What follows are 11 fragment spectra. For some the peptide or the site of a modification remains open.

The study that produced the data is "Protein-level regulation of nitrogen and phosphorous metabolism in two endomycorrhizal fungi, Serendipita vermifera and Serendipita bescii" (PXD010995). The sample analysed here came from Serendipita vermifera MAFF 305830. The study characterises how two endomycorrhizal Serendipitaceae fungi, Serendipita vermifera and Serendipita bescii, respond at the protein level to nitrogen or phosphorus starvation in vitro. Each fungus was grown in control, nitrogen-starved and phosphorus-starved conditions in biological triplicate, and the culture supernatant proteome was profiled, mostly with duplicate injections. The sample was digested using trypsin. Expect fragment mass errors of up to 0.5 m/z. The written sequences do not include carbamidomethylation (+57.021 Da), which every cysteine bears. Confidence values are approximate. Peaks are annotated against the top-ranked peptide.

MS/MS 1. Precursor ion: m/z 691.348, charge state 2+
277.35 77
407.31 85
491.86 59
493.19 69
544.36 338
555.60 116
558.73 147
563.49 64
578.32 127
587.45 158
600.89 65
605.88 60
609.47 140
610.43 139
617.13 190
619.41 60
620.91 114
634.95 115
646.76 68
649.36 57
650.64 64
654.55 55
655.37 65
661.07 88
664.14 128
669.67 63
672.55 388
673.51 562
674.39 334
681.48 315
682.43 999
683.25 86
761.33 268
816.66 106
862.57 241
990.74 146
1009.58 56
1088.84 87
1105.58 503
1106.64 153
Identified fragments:
ion	m/z
y5	587.45
y6 +S	674.39
y7 +S	761.33
y8 +T	862.57
y9 +Q	990.74
y10 +D	1105.58
y11(2+) +Y	634.95
b2 +IY	277.35
b10	1106.64
y10-H2O(2+)	544.36
precursor-H2O(2+)	682.43
ID: IYDQTSSPTLEK
Est. probability: 0.99
Chemical formula: C60H96N14O23
Intensity explained: 48%
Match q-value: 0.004
Protein's organism: Serendipita vermifera
Order taken from the database: P8-L10, E11-K12

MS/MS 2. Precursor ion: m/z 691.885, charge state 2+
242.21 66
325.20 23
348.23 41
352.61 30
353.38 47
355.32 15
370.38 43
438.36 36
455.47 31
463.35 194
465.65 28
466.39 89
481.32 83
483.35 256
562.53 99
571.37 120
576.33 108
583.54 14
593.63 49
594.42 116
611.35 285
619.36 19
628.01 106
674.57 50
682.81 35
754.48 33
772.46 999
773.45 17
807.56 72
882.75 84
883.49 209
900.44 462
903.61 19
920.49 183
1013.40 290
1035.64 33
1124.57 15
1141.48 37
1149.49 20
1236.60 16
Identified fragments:
ion	m/z
y3 +NSK	348.23
y4 +D	463.35
y5 +L	576.33
y7 +PV	772.46
y8 +Q	900.44
y10(2+) +QI	571.37
y11(2+) +L	628.01
b3 +GAL	242.21
b4 +Q	370.38
b5 +I	483.35
b6 +Q	611.35
b8 +PV	807.56
b9 +L	920.49
b10 +D	1035.64
y7-H2O	754.48
y8-NH3	883.49
y10-H2O(2+)	562.53
b4-NH3	353.38
b5-NH3	466.39
b6-NH3	594.42
b9-NH3	903.61
a5	455.47
precursor-H2O(2+)	682.81
y7 M+1	773.45
ID: GALQIQPVLDNSK
Est. probability: 0.99
Chemical formula: C60H103N17O20
Intensity explained: 82%
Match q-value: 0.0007
Protein's organism: Serendipita vermifera
Order taken from the database: G1-A2, P7-V8, N11-K13

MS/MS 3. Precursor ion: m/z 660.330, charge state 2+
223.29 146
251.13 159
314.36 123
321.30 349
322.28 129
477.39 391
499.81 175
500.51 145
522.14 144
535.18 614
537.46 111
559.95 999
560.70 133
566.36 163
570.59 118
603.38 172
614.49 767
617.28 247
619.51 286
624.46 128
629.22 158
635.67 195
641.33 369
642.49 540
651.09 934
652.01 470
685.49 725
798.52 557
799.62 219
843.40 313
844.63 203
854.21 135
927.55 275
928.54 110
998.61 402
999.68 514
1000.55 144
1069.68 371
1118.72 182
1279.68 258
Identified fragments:
ion	m/z
y3 +SSK	321.30
y5 +GV	477.39
y6 +H	614.49
y7 +A	685.49
y8 +I	798.52
y9 +E	927.55
y10 +A	998.61
y10(2+)	499.81
y11 +A	1069.68
b2 +SY	251.13
b3 +A	322.28
b8	843.40
b10 +GV	999.68
a2	223.29
y12(2+) or b6-H2O	617.28
precursor-H2O(2+)	651.09
y8 M+1	799.62
y9 M+1	928.54
b10 M+1	1000.55
ID: SYAAEIAHGVSSK
Est. probability: 0.99
Chemical formula: C57H90N16O20
Intensity explained: 55%
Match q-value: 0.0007
Protein's organism: Serendipita vermifera
Order taken from the database: S1-Y2, G9-V10, S11-K13

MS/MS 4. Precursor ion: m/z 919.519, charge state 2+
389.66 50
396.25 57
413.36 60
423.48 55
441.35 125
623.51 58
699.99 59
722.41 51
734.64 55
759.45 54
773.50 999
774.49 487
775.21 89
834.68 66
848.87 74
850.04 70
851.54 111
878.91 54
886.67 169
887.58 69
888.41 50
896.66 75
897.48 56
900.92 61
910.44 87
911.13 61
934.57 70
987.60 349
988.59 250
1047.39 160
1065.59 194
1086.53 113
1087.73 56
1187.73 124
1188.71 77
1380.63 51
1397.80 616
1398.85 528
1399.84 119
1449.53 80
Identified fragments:
ion	m/z
y7	773.50
y8 +L	886.67
y9 +T	987.60
y10 +V	1086.53
y11 +T	1187.73
y13 +PL	1397.80
b6	441.35
b10	851.54
b12 +TL	1065.59
b9-H2O	734.64
b11-H2O	934.57
a6	413.36
a8	623.51
precursor-H2O(2+)	910.44
y7 M+1	774.49
y8 M+1	887.58
y9 M+1	988.59
y11 M+1	1188.71
y13 M+1	1398.85
ID: LAAGGAPLTVTLPATDTLR
Est. probability: 0.90
Chemical formula: C81H140N22O26
Intensity explained: 76%
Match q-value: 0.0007
Protein's organism: Serendipita vermifera
Order taken from the database: L1-A6, P7-L8, P13-R19

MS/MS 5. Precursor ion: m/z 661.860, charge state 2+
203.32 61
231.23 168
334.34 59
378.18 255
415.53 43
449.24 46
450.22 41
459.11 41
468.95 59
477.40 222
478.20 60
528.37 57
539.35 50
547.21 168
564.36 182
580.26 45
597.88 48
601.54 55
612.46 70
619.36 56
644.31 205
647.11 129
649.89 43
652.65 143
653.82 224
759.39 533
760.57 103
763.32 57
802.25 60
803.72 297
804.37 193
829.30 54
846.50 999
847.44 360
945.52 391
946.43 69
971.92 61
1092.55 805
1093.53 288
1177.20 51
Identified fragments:
ion	m/z
y7	759.39
y8 +S	846.50
y9 +V	945.52
y10 +F	1092.55
b2 +TE	231.23
b3 +F	378.18
b4 +V	477.40
b5 +S	564.36
b4-H2O	459.11
a2	203.32
a4	449.24
y10(2+) or b5-NH3	547.21
y6-H2O or b6-NH3	644.31
precursor-H2O(2+)	652.65
precursor-NH3(2+)	653.82
y7 M+1	760.57
y8 M+1	847.44
y9 M+1	946.43
y10 M+1	1093.53
ID: TEFVSPLSAMIK
Est. probability: 0.90
Chemical formula: C60H99N13O18S
Intensity explained: 77%
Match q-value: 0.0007
Protein's organism: Serendipita vermifera
Order taken from the database: T1-E2, P6-K12

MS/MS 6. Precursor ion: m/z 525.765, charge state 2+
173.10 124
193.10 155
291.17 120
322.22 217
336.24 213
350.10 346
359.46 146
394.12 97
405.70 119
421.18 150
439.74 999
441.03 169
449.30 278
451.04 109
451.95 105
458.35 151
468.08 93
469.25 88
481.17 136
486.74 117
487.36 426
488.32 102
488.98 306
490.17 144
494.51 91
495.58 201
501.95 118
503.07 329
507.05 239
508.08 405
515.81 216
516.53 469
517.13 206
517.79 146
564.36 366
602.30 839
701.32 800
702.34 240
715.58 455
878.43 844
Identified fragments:
ion	m/z
y5	487.36
y6 +D	602.30
y7 +L	715.58
y8 +Y	878.43
y8(2+)	439.74
b2 +TA	173.10
b3 +Y	336.24
b4 +L	449.30
b5 +D	564.36
precursor-H2O(2+)	516.53
y5 M+1	488.32
ID: TAYLDPASGR
Est. probability: 0.90
Chemical formula: C45H71N13O16
Intensity explained: 47%
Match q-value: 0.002
Protein's organism: Serendipita vermifera
Order taken from the database: T1-A2, P6-R10

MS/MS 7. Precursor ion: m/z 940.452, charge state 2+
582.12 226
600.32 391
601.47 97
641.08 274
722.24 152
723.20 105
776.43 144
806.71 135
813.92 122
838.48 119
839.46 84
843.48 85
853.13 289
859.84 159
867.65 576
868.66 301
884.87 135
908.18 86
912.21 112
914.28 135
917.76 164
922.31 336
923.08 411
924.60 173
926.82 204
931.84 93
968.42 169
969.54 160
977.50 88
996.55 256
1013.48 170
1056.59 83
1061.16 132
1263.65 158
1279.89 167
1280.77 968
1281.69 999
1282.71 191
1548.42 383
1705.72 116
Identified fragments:
ion	m/z
y8	867.65
y9 +T	968.42
y12 +PNT	1280.77
y12(2+)	641.08
b9	1013.48
b16	1705.72
b5-H2O	582.12
b9-NH3	996.55
b5 or y5	600.32
y16(2+) or b8	912.21
b12-NH3 or y12-NH3	1263.65
precursor-H2O(2+)	931.84
y8 M+1	868.66
ID: GYDTYPNTTPGLQEPAR
Est. probability: 0.90
Chemical formula: C82H122N22O29
Intensity explained: 42%
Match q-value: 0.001
Protein's organism: Serendipita vermifera
Order taken from the database: G1-Y5, P6-T8, P10-A16

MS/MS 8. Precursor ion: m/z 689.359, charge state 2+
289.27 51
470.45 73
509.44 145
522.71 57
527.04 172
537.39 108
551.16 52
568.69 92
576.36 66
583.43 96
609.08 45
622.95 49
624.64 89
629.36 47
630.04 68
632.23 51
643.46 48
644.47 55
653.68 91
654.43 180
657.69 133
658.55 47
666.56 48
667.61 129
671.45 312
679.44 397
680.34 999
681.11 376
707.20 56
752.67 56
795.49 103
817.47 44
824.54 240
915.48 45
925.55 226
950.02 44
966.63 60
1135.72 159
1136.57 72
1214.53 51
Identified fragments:
ion	m/z
y5	583.43
y6 +A	654.43
y8 +GI	824.54
y9 +T	925.55
y11 +PI	1135.72
y11(2+)	568.69
b8	795.49
b5-NH3	537.39
b12-NH3	1214.53
precursor-H2O(2+)	680.34
y11 M+1	1136.57
ID: QNPITGIASEGYK
Est. probability: 0.90
Chemical formula: C60H96N16O21
Intensity explained: 44%
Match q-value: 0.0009
Protein's organism: Serendipita vermifera
Order taken from the database: Q1-N2, P3-I4, G6-I7, S9-K13

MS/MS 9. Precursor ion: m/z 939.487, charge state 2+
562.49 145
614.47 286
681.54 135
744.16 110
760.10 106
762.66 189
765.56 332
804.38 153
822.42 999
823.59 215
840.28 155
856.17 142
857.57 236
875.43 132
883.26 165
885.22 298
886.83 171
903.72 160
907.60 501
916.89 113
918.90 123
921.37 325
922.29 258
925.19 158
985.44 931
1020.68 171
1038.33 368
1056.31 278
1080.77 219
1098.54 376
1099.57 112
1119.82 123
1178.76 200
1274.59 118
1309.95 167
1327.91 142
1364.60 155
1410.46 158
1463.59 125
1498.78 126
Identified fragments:
ion	m/z
y7	765.56
y8 +G	822.42
y9 +Y	985.44
y10 +L	1098.54
y8-H2O	804.38
b8-H2O	875.43
y8 M+1	823.59
y10 M+1	1099.57
ID: LSTTDYVLYGTITATMK
Est. probability: 0.90
Chemical formula: C84H136N18O28S
Intensity explained: 35%
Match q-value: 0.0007
Protein's organism: Serendipita vermifera
Order taken from the database: L1-V7, T11-K17

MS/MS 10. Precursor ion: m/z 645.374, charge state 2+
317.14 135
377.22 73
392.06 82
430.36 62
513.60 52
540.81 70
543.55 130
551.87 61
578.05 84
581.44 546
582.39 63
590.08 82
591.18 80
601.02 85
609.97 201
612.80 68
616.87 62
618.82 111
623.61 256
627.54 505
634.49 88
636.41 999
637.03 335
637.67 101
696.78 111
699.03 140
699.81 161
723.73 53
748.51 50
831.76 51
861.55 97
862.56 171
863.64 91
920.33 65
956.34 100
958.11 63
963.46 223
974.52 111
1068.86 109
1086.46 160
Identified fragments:
ion	m/z
y3 +LGK	317.14
y4 +L	430.36
y5 +I	543.55
y8 +YGV	862.56
y9 +T	963.46
y11(2+) +PT	581.44
y12(2+) +G	609.97
b11	1086.46
y12-H2O(2+)	601.02
precursor-H2O(2+)	636.41
y8 M+1	863.64
ID: AGPTTYGVILLGK
Est. probability: 0.99
Chemical formula: C60H100N14O17
Intensity explained: 46%
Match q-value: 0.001
Protein's organism: Serendipita vermifera
Order taken from the database: P3-T4, Y6-V8, G12-K13

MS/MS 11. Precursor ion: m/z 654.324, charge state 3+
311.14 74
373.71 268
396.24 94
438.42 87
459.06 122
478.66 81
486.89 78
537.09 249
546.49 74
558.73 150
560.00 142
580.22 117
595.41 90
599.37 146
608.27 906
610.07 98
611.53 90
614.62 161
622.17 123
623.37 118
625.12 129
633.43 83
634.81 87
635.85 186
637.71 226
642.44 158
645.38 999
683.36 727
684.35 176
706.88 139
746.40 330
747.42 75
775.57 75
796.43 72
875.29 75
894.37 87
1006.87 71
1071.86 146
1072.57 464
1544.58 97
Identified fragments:
ion	m/z
y12(2+)	580.22
b6	599.37
b11(2+)	558.73
b12(2+) +L	614.62
b15 +KGM	1544.58
b19(2+)	894.37
y10(2+) or b9(2+)	459.06
ID: [Gln->pyro-Glu]-QMGGKNGM[Oxidation]LQALKGMGGAGR
Est. probability: 0.20
Could also be: [Gln->pyro-Glu]-QM[Oxidation]GGKNGMLQALKGMGGAGR - 0.10; anything else - 0.70